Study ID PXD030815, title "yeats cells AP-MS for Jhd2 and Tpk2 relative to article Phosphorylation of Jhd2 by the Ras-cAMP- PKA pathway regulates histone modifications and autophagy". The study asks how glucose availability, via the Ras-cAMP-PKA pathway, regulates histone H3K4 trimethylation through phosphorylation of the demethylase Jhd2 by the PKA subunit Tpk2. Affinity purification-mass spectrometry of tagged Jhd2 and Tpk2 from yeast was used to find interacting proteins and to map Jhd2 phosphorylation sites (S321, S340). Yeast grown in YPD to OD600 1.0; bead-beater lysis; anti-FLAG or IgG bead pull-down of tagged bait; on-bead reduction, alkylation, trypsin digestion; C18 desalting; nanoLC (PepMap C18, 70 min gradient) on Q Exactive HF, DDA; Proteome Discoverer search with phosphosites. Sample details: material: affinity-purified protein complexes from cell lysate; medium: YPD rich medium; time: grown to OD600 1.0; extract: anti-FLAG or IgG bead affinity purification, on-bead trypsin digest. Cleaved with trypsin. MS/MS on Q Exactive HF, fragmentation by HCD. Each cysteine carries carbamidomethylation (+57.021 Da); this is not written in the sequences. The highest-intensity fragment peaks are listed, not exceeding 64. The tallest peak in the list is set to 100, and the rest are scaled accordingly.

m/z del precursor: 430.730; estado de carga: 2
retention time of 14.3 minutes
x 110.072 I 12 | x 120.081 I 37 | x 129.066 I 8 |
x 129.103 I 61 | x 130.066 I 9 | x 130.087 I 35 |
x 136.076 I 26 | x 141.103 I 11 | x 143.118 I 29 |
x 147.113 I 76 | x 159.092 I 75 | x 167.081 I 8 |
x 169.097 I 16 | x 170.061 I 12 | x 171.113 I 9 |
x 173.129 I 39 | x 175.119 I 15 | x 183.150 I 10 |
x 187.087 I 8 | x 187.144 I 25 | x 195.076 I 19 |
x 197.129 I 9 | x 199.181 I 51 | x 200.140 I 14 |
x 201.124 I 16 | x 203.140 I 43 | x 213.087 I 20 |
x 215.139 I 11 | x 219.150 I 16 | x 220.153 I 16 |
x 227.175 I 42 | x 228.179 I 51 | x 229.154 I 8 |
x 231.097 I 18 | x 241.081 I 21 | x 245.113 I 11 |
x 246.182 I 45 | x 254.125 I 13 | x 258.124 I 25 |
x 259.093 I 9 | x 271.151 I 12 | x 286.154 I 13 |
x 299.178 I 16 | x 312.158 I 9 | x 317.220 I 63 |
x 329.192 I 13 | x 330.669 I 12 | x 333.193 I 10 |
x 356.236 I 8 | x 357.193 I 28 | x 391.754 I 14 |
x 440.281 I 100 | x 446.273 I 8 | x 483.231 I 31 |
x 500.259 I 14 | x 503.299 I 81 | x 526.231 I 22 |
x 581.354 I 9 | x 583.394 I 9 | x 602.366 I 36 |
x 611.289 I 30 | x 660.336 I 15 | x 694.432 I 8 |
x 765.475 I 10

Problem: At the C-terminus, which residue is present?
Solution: Lysine, i.e. K.

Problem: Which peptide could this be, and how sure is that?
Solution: EEVWAVK
Assignment confidence: very strong
Other candidates: n/a

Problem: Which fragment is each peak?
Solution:
* 147.113 = y1
* 246.182 = y2
* 317.220 = y3
* 503.299 = y4
* 602.366 = y5
* 259.093 = b2
* 129.103 = y1-H2O
* 130.087 = y1-NH3
* 229.154 = y2-NH3
* 241.081 = b2-H2O
* 526.231 = b4-H2O
* 231.097 = a2
* 357.193 = int(VWA)
* 159.092 = imm(W)